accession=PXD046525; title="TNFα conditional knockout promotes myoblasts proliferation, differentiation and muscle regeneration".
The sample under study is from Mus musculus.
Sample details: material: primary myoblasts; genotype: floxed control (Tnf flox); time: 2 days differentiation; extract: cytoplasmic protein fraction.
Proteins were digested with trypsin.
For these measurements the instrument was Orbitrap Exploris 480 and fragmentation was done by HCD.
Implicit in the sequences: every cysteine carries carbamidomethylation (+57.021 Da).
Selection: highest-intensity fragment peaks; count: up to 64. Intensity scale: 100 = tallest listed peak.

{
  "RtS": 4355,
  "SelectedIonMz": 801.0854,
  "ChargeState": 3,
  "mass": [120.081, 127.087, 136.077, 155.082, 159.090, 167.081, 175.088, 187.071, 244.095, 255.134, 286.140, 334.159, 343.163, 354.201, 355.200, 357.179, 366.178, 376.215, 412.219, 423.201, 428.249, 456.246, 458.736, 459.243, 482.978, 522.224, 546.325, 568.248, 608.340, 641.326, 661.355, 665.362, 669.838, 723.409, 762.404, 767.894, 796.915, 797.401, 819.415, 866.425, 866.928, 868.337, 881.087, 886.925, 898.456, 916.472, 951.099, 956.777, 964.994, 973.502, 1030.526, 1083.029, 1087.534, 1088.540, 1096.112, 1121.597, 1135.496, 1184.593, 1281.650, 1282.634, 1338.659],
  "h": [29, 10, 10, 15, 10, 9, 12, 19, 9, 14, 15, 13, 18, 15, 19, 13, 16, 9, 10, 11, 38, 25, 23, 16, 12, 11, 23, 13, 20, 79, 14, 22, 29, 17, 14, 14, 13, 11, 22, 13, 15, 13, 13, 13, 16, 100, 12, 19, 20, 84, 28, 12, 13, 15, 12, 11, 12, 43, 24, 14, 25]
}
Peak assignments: 127.087 is int PG-CO, 155.082 is int PG, 187.071 is b2, 286.140 is b3, 343.163 is b4, 355.200 is int PGLS, 366.178 is int PPGN, 376.215 is y4, 412.219 is int PGLSG, 423.201 is int PGNPG, 428.249 is a5, 456.246 is b5, 458.736 is y10++, 546.325 is y6, 641.326 is y14++, 661.355 is y7, 669.838 is y15++, 723.409 is b8, 762.404 is y8, 767.894 is y17++, 819.415 is y9, 898.456 is y10-H2O, 916.472 is y10, 964.994 is y22-NH3++, 973.502 is y22++, 1030.526 is y11, 1087.534 is y12, 1088.540 is y12 iso1, 1184.593 is y13, 1281.650 is y14, 1338.659 is y15
Peptide call: GEVGLPGLSGPVGPPGNPGTN(deam)GLTGAK
Confidence: near certain, 99%
Alternative assignments: n/a
Modifications: deamidation on N21
Error: +2.4 ppm
Bonds covered: 17 of 26
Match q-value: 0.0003
Taxon: Mus musculus
Stretches of unproven order: G1-E2, P6-L8, S9-G10, P11-V12, G22-L23, T24-K27